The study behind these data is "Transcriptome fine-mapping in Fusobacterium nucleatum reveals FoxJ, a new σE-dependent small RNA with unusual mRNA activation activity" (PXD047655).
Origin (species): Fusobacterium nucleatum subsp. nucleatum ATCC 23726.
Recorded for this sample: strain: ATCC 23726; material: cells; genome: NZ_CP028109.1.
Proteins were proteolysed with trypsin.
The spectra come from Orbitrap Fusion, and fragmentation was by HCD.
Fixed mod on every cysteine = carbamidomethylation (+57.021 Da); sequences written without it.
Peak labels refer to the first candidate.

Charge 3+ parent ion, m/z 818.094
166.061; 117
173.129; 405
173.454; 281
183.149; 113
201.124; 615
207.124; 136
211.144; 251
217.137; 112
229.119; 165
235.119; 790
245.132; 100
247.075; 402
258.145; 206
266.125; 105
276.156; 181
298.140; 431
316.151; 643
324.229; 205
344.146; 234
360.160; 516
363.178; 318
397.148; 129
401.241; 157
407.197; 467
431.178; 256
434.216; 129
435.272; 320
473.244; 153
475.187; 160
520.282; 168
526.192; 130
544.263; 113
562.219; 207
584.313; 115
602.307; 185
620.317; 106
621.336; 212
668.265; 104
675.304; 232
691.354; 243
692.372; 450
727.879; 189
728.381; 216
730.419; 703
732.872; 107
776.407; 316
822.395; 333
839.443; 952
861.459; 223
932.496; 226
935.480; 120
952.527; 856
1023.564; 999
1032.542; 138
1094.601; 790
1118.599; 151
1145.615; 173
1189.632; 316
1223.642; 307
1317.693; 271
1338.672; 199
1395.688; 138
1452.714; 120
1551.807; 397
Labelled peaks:
730.419 → y6
316.151 → b3
201.124 → b2
360.160 → internal IDM
407.197 → y3
298.140 → b3-H2O
173.129 → a2
1551.807 → y14
363.178 → internal PHQ
776.407 → y14++
1189.632 → y11
1317.693 → y12
431.178 → internal SDID
344.146 → internal DID
675.304 → b6
932.496 → y8
861.459 → y7
728.381 → y13++ 13C
258.145 → y2-H2O
324.229 → internal LIP
727.879 → y13++
276.156 → y2
520.282 → y4
475.187 → internal DIDM
473.244 → internal IDML
1118.599 → y10
434.216 → internal PHQA
584.313 → internal PLIME
544.263 → b5
620.317 → internal PHQASV
Best candidate: ISDIDMLIPHQASVAMPLIMEK
Probability: 0.99
Formula: C108H182N26O32S3
Calculated monoisotopic mass: 2451.2576 Da
Cleavages seen: 15 of 21
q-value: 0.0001
Taxon: Fusobacterium nucleatum
Observed mass: 2451.260 Da